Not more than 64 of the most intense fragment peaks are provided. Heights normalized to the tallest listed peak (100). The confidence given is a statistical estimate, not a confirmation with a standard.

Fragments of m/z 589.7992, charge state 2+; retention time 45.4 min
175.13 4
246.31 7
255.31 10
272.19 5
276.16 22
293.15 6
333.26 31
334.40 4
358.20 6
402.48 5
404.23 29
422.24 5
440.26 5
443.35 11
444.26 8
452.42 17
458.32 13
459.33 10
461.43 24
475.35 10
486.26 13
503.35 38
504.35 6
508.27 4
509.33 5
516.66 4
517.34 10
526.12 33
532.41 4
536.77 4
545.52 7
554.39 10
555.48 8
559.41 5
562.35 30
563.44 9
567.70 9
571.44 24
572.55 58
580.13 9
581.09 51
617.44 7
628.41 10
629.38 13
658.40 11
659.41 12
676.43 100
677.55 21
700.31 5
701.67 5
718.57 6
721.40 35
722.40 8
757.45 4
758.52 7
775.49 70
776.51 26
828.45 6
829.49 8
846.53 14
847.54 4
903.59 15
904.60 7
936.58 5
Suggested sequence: AGFQVNTQSAR
Reliability: very strong
Other possibilities: -
Elemental formula: C49H79N17O17 | Theoretical neutral mass: 1177.5840 Da | Peptide ends: one end was not made by the enzyme | Order taken from the database: none
Assignments:
175.13 y1
246.31 y2
276.16 b3
333.26 y3
404.23 b4
443.35 y4-H2O or y8-H2O^2
452.42 y8^2
461.43 y4
475.35 a5
486.26 b5-NH3
503.35 b5
504.35 b5 13C
526.12 y9^2
554.39 y10^2
562.35 y5
563.44 y5 13C
581.09 parent-H2O^2
617.44 b6
658.40 y6-H2O
659.41 y6-NH3
676.43 y6
677.55 y6 13C
718.57 b7
757.45 y7-H2O
758.52 y7-NH3
775.49 y7
776.51 y7 13C
828.45 b8-H2O
829.49 b8-NH3
846.53 b8
847.54 b8 13C
903.59 y8
904.60 y8 13C

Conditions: Biological source: Myxococcus xanthus DK 1622. Proteomics of Myxococcus xanthus colony boundaries formed between wild-type DK1622 and the incompatible immunity mutant ΔMXAN_0049 on agar plates. Cells from the boundary zone are compared with cells from non-boundary interaction zones (DK1622 against DK1622 and ΔMXAN_0049 against ΔMXAN_0049), with three biological replicates each. Sample conditions: strain: DK1622; material: colony cells from interaction zone; medium: CTT agar (1.5%); pairing: wild type with wild type (non-boundary); genotype: wild type. The peptides come from proteins digested with trypsin. Run on LTQ Orbitrap Velos, fragmented with CID. MS2 resolution: low (0.5 m/z tolerance).